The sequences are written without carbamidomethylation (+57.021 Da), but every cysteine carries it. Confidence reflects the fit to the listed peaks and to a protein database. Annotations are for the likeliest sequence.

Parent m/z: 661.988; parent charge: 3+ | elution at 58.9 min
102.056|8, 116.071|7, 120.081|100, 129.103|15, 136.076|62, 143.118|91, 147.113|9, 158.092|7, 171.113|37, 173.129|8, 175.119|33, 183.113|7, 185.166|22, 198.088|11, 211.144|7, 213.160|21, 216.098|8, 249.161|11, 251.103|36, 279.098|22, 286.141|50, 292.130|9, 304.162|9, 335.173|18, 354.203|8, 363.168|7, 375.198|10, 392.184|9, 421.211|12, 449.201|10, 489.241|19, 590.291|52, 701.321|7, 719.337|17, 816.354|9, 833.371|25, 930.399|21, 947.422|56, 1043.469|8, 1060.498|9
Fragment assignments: {"120.081": "immonium F", "143.118": "a2", "136.076": "immonium Y", "947.422": "y8", "590.291": "y5", "286.141": "b3", "171.113": "b2", "251.103": "int DY-CO", "175.119": "y1", "833.371": "y7", "279.098": "int DY", "930.399": "y8-NH3", "489.241": "y4", "719.337": "y6", "421.211": "a4", "198.088": "int TN-H2O", "375.198": "y3", "449.201": "b4", "292.130": "int SGF", "1060.498": "y9", "304.162": "y2", "816.354": "y7-NH3", "392.184": "int IDY", "216.098": "int TN", "102.056": "immonium E", "1043.469": "y9-NH3", "701.321": "y6-H2O", "158.092": "y1-NH3", "363.168": "int ASGF"}
Candidate: GIDYIASGFINNETNAER
Conf.: very strong, 99%
Runners-up: none close
PTMs: none | Formula: C85H130N24O31 | Explained intensity: 85% | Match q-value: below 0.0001 | Protein match: Solute-binding protein family 3/N-terminal domain-containing protein (HMPREF9195_01310, A0AA87TET8) | Order taken from the database: G1-I2, I5-F9

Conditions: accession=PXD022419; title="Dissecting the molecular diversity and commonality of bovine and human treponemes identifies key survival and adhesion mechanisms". Cell pellets lysed in SDS/DTT with heating and sonication, FASP digestion with trypsin, desalted; nanoLC on a 50 cm C18 column with a 90 min gradient; Q Exactive data-dependent top-10 HCD. Cleavage enzyme: trypsin. MS/MS acquired on Q Exactive.